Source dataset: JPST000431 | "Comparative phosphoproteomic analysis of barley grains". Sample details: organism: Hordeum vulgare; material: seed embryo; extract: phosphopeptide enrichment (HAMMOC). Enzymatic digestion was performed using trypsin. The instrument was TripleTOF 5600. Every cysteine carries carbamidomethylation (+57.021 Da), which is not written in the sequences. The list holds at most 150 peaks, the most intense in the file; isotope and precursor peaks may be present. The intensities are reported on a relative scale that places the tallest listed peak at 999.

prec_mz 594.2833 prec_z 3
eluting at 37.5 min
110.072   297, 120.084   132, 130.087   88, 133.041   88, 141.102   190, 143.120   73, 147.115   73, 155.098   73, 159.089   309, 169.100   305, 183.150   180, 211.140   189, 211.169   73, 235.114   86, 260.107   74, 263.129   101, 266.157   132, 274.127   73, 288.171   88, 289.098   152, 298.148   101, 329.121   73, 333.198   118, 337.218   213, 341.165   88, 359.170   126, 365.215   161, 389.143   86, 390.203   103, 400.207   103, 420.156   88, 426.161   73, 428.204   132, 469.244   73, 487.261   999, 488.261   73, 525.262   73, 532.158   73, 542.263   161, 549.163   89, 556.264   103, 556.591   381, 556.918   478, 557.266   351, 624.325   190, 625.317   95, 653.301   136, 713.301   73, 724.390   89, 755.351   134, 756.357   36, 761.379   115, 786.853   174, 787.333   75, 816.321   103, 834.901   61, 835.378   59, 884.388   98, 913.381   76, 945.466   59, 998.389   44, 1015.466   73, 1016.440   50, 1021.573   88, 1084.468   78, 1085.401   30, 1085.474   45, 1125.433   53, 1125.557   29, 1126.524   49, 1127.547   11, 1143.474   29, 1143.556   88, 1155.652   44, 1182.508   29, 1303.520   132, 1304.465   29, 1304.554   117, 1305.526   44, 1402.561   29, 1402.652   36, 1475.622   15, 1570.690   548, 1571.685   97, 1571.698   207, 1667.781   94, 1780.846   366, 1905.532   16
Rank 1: IPPAVCQMEMHPGWK
Probability correct: 99%
Formula: C79H121N21O20S3; Precursor mass error: +1.2 ppm; Share of listed intensity explained: 37%; Bond coverage: 9 of 14; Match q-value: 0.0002; Observed mass: 1779.828 Da; Stretches of unproven order: P3-V5, C6-Q7, M8-E9, P12-G13
Annotation: 110.072 [imm H] | 130.087 [y1-NH3] | 133.041 [imm C(cam)] | 147.115 [y1] | 159.089 [imm W] | 183.150 [a2] | 211.140 [b2] | 333.198 [y2] | 365.215 [PPAV internal] | 487.261 [y4] | 488.261 [y4 13C] | 624.325 [y5] | 755.351 [y6] | 756.357 [y6 13C] | 1015.466 [y8] | 1303.520 [y10] | 1570.690 [y13] | 1571.685 [y13 13C] | 1571.698 [y13 13C] | 1667.781 [y14]